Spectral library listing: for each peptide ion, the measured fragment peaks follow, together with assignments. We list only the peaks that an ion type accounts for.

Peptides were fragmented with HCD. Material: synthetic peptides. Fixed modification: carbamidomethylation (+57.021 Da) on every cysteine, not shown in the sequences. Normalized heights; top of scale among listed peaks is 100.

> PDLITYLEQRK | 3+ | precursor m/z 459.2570
Mz: 639.856 intensity: 100 annotation: y_10++
Mz: 582.343 intensity: 71 annotation: y_9++
Mz: 525.800 intensity: 29 annotation: y_8++
Mz: 560.315 intensity: 29 annotation: y_4
Mz: 453.254 intensity: 28 annotation: precursor-H2O+++
Mz: 213.087 intensity: 25 annotation: b_2
Mz: 469.259 intensity: 21 annotation: y_7++
Mz: 673.400 intensity: 16 annotation: y_5
Mz: 703.367 intensity: 16 annotation: b_6
Mz: 136.076 intensity: 12 annotation: imm Y
Mz: 431.271 intensity: 12 annotation: y_3
Mz: 337.203 intensity: 11 annotation: y_5++
Mz: 326.171 intensity: 11 annotation: b_3
Mz: 185.092 intensity: 10 annotation: a_2
Mz: 540.300 intensity: 10 annotation: b_5
Mz: 522.293 intensity: 8 annotation: b_5-H2O
Mz: 685.359 intensity: 8 annotation: b_6-H2O
Mz: 418.736 intensity: 8 annotation: y_6++
Mz: 439.254 intensity: 6 annotation: b_4
Mz: 836.459 intensity: 5 annotation: y_6
Mz: 216.139 intensity: 5 annotation: y_3++
Mz: 937.508 intensity: 5 annotation: y_7
Mz: 280.661 intensity: 3 annotation: y_4++
Mz: 129.102 intensity: 3 annotation: y_1-H2O
Mz: 271.656 intensity: 3 annotation: y_4-H2O++
Mz: 199.181 intensity: 3 annotation: int. LI-CO
Mz: 227.174 intensity: 2 annotation: int. LI
Mz: 631.347 intensity: 2 annotation: y_10-NH3++
Mz: 816.447 intensity: 2 annotation: b_7
Mz: 229.116 intensity: 2 annotation: int. DL
Confidence: 99%

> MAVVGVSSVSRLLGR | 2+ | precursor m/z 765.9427
Mz: 203.085 intensity: 100 annotation: b_2
Mz: 302.153 intensity: 67 annotation: b_3
Mz: 1113.640 intensity: 44 annotation: y_11-NH3
Mz: 957.552 intensity: 33 annotation: y_9-NH3
Mz: 175.119 intensity: 28 annotation: y_1
Mz: 974.574 intensity: 24 annotation: y_9
Mz: 175.090 intensity: 23 annotation: a_2
Mz: 756.935 intensity: 22 annotation: precursor-H2O++
Mz: 1212.706 intensity: 19 annotation: y_12-NH3
Mz: 615.370 intensity: 18 annotation: y_12++
Mz: 664.903 intensity: 16 annotation: y_13++
Mz: 458.243 intensity: 13 annotation: b_5
Mz: 1130.668 intensity: 13 annotation: y_11
Mz: 700.424 intensity: 11 annotation: y_14++
Mz: 870.518 intensity: 10 annotation: y_8-NH3
Mz: 458.308 intensity: 8 annotation: y_4
Mz: 112.087 intensity: 8 annotation: imm R-NH3
Mz: 1056.621 intensity: 7 annotation: y_10-NH3
Mz: 256.166 intensity: 7 annotation: int. VVG
Mz: 430.247 intensity: 7 annotation: a_5
Mz: 565.836 intensity: 7 annotation: y_11++
Mz: 232.140 intensity: 7 annotation: y_2
Mz: 327.201 intensity: 7 annotation: int. AVVG
Mz: 684.415 intensity: 7 annotation: y_6-NH3
Mz: 956.560 intensity: 6 annotation: y_9-H2O
Mz: 1356.770 intensity: 5 annotation: b_14
Mz: 487.793 intensity: 5 annotation: y_9++
Mz: 158.093 intensity: 5 annotation: y_1-NH3
Mz: 171.113 intensity: 5 annotation: int. AV
Confidence: 99%

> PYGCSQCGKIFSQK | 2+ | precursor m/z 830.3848
Mz: 821.875 intensity: 100 annotation: precursor-NH3++
Mz: 700.326 intensity: 87 annotation: y_12++
Mz: 821.381 intensity: 66 annotation: precursor-H2O++
Mz: 781.857 intensity: 63 annotation: y_13++
Mz: 233.129 intensity: 61 annotation: a_2
Mz: 509.271 intensity: 53 annotation: y_4
Mz: 362.202 intensity: 44 annotation: y_3
Mz: 261.124 intensity: 39 annotation: b_2
Mz: 1399.652 intensity: 39 annotation: y_12
Mz: 967.507 intensity: 27 annotation: y_8
Mz: 318.143 intensity: 27 annotation: b_3
Mz: 1298.569 intensity: 26 annotation: b_11
Mz: 1038.422 intensity: 26 annotation: b_9
Mz: 807.469 intensity: 26 annotation: y_7
Mz: 1182.588 intensity: 26 annotation: y_10
Mz: 1151.492 intensity: 22 annotation: b_10
Mz: 622.353 intensity: 21 annotation: y_5
Mz: 478.176 intensity: 20 annotation: b_4
Mz: 129.101 intensity: 18 annotation: y_1-H2O
Mz: 1385.596 intensity: 17 annotation: b_12
Mz: 748.815 intensity: 16 annotation: b_13-NH3++
Mz: 275.169 intensity: 16 annotation: y_2
Mz: 1095.560 intensity: 15 annotation: y_9
Mz: 757.833 intensity: 14 annotation: b_13++ M+1
Mz: 450.182 intensity: 12 annotation: a_4
Mz: 757.331 intensity: 11 annotation: b_13++
Mz: 147.112 intensity: 11 annotation: y_1
Mz: 258.143 intensity: 11 annotation: y_2-NH3
Mz: 1513.643 intensity: 10 annotation: b_13
Mz: 693.265 intensity: 8 annotation: b_6
Mz: 130.085 intensity: 8 annotation: y_1-NH3
Mz: 671.828 intensity: 8 annotation: y_11++
Confidence: 99%

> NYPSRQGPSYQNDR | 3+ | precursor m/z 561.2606
Mz: 702.835 intensity: 100 annotation: y_12++
Mz: 250.119 intensity: 49 annotation: a_2
Mz: 136.076 intensity: 34 annotation: imm Y
Mz: 175.119 intensity: 18 annotation: y_1
Mz: 694.325 intensity: 16 annotation: y_12-NH3++
Mz: 654.308 intensity: 14 annotation: y_11++
Mz: 693.829 intensity: 10 annotation: y_12-H2O++
Mz: 695.314 intensity: 7 annotation: y_5
Mz: 532.248 intensity: 7 annotation: y_4
Mz: 936.416 intensity: 6 annotation: y_8
Mz: 341.193 intensity: 5 annotation: int. PSR
Mz: 782.342 intensity: 5 annotation: y_6
Mz: 879.394 intensity: 4 annotation: y_7
Mz: 404.189 intensity: 4 annotation: y_3
Mz: 1064.475 intensity: 4 annotation: y_9
Mz: 526.274 intensity: 4 annotation: int. PSRQG
Mz: 278.113 intensity: 3 annotation: b_2
Mz: 645.797 intensity: 3 annotation: y_11-NH3++
Mz: 515.222 intensity: 3 annotation: y_4-NH3
Mz: 610.792 intensity: 2 annotation: y_10++
Mz: 1047.450 intensity: 2 annotation: y_9-NH3
Mz: 468.893 intensity: 2 annotation: y_12+++
Mz: 112.087 intensity: 2 annotation: imm R-NH3
Mz: 602.281 intensity: 2 annotation: y_10-NH3++
Mz: 387.162 intensity: 2 annotation: y_3-NH3
Mz: 645.306 intensity: 2 annotation: y_11-H2O++
Mz: 1290.587 intensity: 2 annotation: y_11-NH3
Mz: 185.092 intensity: 2 annotation: int. PS
Mz: 290.147 intensity: 2 annotation: y_2
Mz: 157.097 intensity: 2 annotation: int. PS-CO
Mz: 784.366 intensity: 2 annotation: y_13++
Mz: 440.201 intensity: 1 annotation: y_7++
Confidence: 99%

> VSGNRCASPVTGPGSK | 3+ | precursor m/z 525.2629
Mz: 737.857 intensity: 100 annotation: y_15++
Mz: 546.288 intensity: 63 annotation: y_6
Mz: 742.409 intensity: 53 annotation: y_8
Mz: 694.341 intensity: 44 annotation: y_14++
Mz: 445.240 intensity: 28 annotation: y_5
Mz: 832.372 intensity: 27 annotation: b_8
Mz: 388.219 intensity: 24 annotation: y_4
Mz: 371.708 intensity: 18 annotation: y_8++
Mz: 645.357 intensity: 18 annotation: y_7
Mz: 728.851 intensity: 15 annotation: y_15-H2O++
Mz: 159.113 intensity: 15 annotation: a_2
Mz: 814.364 intensity: 13 annotation: b_8-H2O
Mz: 169.134 intensity: 13 annotation: int. PV-CO
Mz: 804.378 intensity: 10 annotation: a_8
Mz: 187.108 intensity: 10 annotation: b_2
Mz: 129.102 intensity: 9 annotation: y_1-H2O
Mz: 745.341 intensity: 8 annotation: b_7
Mz: 829.442 intensity: 7 annotation: y_9
Mz: 929.422 intensity: 7 annotation: b_9
Mz: 197.129 intensity: 6 annotation: int. PV
Mz: 717.349 intensity: 6 annotation: a_7
Mz: 528.278 intensity: 5 annotation: y_6-H2O
Mz: 234.145 intensity: 5 annotation: y_2
Mz: 147.113 intensity: 5 annotation: y_1
Mz: 685.336 intensity: 4 annotation: y_14-H2O++
Mz: 465.215 intensity: 4 annotation: b_9++
Mz: 724.404 intensity: 4 annotation: y_8-H2O
Mz: 407.683 intensity: 4 annotation: b_8-H2O++
Mz: 427.229 intensity: 4 annotation: y_5-H2O
Mz: 901.437 intensity: 3 annotation: a_9
Mz: 416.691 intensity: 3 annotation: b_8++
Mz: 665.831 intensity: 3 annotation: y_13++
Mz: 370.208 intensity: 3 annotation: y_4-H2O
Mz: 362.703 intensity: 3 annotation: y_8-H2O++
Mz: 216.134 intensity: 3 annotation: a_3
Mz: 415.207 intensity: 2 annotation: int. SGNR
Mz: 130.086 intensity: 2 annotation: y_1-NH3
Mz: 242.114 intensity: 2 annotation: int. PGS
Mz: 674.299 intensity: 2 annotation: b_6
Confidence: 99%

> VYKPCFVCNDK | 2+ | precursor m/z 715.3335
Mz: 1039.433 intensity: 100 annotation: y_8
Mz: 129.102 intensity: 66 annotation: y_1-H2O
Mz: 584.268 intensity: 48 annotation: y_9++
Mz: 235.144 intensity: 15 annotation: a_2
Mz: 292.165 intensity: 14 annotation: int. YK
Mz: 263.139 intensity: 9 annotation: b_2
Mz: 665.800 intensity: 9 annotation: y_10++
Mz: 520.221 intensity: 8 annotation: y_8++
Mz: 1167.529 intensity: 7 annotation: y_9
Mz: 536.213 intensity: 6 annotation: y_4
Mz: 391.234 intensity: 6 annotation: b_3
Mz: 706.822 intensity: 4 annotation: precursor-NH3++
Mz: 942.382 intensity: 3 annotation: y_7
Mz: 1022.414 intensity: 3 annotation: y_8-NH3
Mz: 136.076 intensity: 3 annotation: imm Y
Mz: 782.351 intensity: 3 annotation: y_6
Mz: 635.282 intensity: 3 annotation: y_5
Mz: 1283.554 intensity: 2 annotation: b_10
Mz: 147.113 intensity: 2 annotation: y_1
Mz: 1021.423 intensity: 2 annotation: y_8-H2O
Mz: 376.183 intensity: 2 annotation: y_3
Mz: 262.140 intensity: 2 annotation: y_2
Mz: 575.263 intensity: 2 annotation: y_9-H2O++
Mz: 894.454 intensity: 2 annotation: b_7
Mz: 706.329 intensity: 1 annotation: precursor-H2O++
Mz: 504.228 intensity: 1 annotation: int. PCFV
Mz: 795.385 intensity: 1 annotation: b_6
Mz: 488.288 intensity: 1 annotation: b_4
Mz: 405.158 intensity: 1 annotation: int. PCF
Confidence: 99%